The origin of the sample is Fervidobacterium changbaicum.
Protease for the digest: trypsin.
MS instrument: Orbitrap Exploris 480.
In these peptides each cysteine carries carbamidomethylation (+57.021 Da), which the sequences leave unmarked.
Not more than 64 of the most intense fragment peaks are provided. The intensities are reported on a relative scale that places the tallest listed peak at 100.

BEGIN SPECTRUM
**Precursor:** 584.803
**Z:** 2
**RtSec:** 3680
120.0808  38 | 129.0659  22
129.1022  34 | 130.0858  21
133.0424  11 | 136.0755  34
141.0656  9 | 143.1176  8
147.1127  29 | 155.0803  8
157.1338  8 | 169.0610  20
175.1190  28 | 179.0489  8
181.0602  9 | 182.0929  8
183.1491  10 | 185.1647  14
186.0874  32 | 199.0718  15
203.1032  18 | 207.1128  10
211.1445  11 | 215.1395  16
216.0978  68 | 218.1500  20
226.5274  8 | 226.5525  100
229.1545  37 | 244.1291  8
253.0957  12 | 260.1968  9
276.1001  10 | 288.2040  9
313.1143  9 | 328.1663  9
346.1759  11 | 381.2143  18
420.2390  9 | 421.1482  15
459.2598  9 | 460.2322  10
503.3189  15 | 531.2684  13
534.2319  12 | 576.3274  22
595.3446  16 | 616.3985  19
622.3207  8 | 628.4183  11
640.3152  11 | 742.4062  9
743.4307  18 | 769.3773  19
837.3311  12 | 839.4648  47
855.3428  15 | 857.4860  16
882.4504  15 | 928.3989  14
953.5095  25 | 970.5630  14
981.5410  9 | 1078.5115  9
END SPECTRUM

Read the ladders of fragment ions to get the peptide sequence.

Charge 2+ and m/z 584.803 put the neutral mass of the precursor at 1167.591 Da.

The y ions, taken from the C-terminus, build up from water plus a proton (19.018):
y1 147.1127: +128.0949 = K
y2 218.1500: +71.0373 = A
y3 381.2143: +163.0643 = Y
y5 595.3446: +214.1303 = possibly L/I + T
y6 742.4062: +147.0616 = F
y7 839.4648: +97.0586 = P
y8 953.5095: +114.0447 = N
From the end of the y ladder to the whole peptide (MH+): 215.09 = possibly N + T, or Q + S

These steps get as far as <gap 215.09>NPF<gap 214.1303>YAK, leaving the gaps open.

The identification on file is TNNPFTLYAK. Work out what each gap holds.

TN weighs 215.091, for the gap of 215.09.
TL weighs 214.132, for the gap of 214.1303.
Total: 1167.592 Da calculated, 1167.591 Da from the precursor.

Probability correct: 99%
Fragment assignments: 147.11: y1 +K, 218.15: y2 +A, 381.21: y3 +Y, 595.34: y5 +TL, 742.41: y6 +F, 839.46: y7 +P, 420.24: y7²⁺, 953.51: y8 +N, 216.10: b2 +TN, 129.10: y1-H2O, 130.09: y1-NH3, 199.07: b2-NH3, 313.11: b3-NH3, 328.17: internal PFT-H2O, 346.18: internal PFT, 459.26: internal PFTL, 622.32: internal PFTLY, 120.08: immonium F, 136.08: immonium Y